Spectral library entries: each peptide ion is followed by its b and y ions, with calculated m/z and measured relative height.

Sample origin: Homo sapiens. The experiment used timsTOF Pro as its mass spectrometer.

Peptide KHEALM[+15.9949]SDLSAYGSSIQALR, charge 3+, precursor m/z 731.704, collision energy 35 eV
[928.419,100] = b8
[710.332,96] = b13++
[600.383,85] = y5
[600.290,82] = b11++
[487.299,78] = y4
[831.468,74] = y8
[633.346,64] = y12++
[681.822,61] = b12++
[813.392,61] = b7
[466.241,59] = b4
[464.713,55] = b8++
[726.360,54] = b6
[1065.569,50] = y10
[1199.573,47] = b11
[774.447,46] = y7
[864.435,45] = y16++
[1265.685,43] = y12
[687.415,42] = y6
[1152.601,32] = y11
[564.771,32] = b10++
[1128.535,31] = b10
[994.532,26] = y9
[1041.503,6] = b9

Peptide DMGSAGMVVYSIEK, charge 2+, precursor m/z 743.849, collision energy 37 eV
[738.403,100] = y6
[247.075,83] = b2
[749.296,79] = b8
[276.155,68] = y2
[304.096,59] = b3
[639.335,53] = y5
[1183.603,50] = y11
[519.187,49] = b6
[1096.571,45] = y10
[476.271,43] = y4
[391.128,42] = b4
[650.227,42] = b7
[1025.534,41] = y9
[1240.624,39] = y12
[837.472,36] = y7
[968.512,26] = y8

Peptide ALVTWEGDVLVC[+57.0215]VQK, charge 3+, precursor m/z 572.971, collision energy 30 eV
[746.423,100] = y6
[633.339,98] = y5
[534.270,80] = y4
[374.240,72] = y3
[872.415,51] = b8
[960.518,51] = y8
[1146.582,48] = y10

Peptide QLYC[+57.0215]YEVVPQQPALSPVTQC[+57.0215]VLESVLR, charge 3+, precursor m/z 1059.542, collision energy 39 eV
[956.418,100] = b7
[884.985,90] = y16++
[857.350,74] = b6
[728.307,55] = b5
[1152.539,46] = b9
[1055.487,41] = b8
[1061.570,41] = y19++
[1400.757,18] = y12

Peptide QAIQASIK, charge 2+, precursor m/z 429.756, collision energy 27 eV
[659.409,100] = y6
[546.325,87] = y5
[730.446,30] = y7
[347.229,27] = y3
[418.266,27] = y4
[599.315,18] = b6

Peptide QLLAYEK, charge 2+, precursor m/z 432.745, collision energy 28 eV
[623.340,100] = y5
[276.155,71] = y2
[439.219,67] = y3
[510.256,62] = y4
[426.271,43] = b4
[736.424,39] = y6

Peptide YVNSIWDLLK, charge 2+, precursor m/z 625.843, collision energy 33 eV
[674.387,100] = y5
[1087.615,81] = y9
[488.308,77] = y4
[263.139,71] = b2
[787.471,48] = y6
[988.546,42] = y8
[377.182,39] = b3
[464.214,39] = b4
[874.503,37] = y7
[373.281,21] = y3